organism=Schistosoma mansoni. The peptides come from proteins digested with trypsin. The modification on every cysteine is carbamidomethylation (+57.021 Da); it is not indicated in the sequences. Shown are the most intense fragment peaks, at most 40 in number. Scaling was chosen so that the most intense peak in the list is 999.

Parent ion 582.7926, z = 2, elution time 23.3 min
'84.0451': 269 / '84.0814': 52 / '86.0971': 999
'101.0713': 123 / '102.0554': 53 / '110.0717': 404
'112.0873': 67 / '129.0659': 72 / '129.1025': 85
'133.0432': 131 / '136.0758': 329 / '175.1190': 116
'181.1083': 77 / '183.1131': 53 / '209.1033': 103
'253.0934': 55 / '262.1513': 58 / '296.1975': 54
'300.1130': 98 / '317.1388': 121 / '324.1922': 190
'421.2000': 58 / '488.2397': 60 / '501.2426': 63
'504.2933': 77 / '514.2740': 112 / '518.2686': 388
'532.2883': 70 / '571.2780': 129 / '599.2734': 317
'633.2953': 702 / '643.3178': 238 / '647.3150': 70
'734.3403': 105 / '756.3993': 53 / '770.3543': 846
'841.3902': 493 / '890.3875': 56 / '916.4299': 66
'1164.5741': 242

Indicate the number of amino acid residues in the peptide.
10 residues long.

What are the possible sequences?
  (-17.03)-QVIAHDQQSR (confidence 0.99)

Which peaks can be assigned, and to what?
175.12,y1
262.15,y2
518.27,y4
633.30,y5
770.35,y6
841.39,y7
421.20,y7++
324.19,b3
532.29,b5
647.32,b6
501.24,y4-NH3
514.27,b5-H2O
84.05,a1
183.11,a2
296.20,a3
504.29,a5
1164.57,precursor
181.11,int(AH-CO)
209.10,int(AH)
253.09,int(HD)
86.10,Imm-L/I
101.07,Imm-Q
110.07,Imm-H
112.09,Imm-R-NH3

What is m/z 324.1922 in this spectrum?
The m/z 324.1922 peak is b3, meaning the first 3 residues (QVI), charge 1+.

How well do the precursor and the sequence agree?
Referenced to the computed m/z of 582.7914, the error is +2.0 ppm.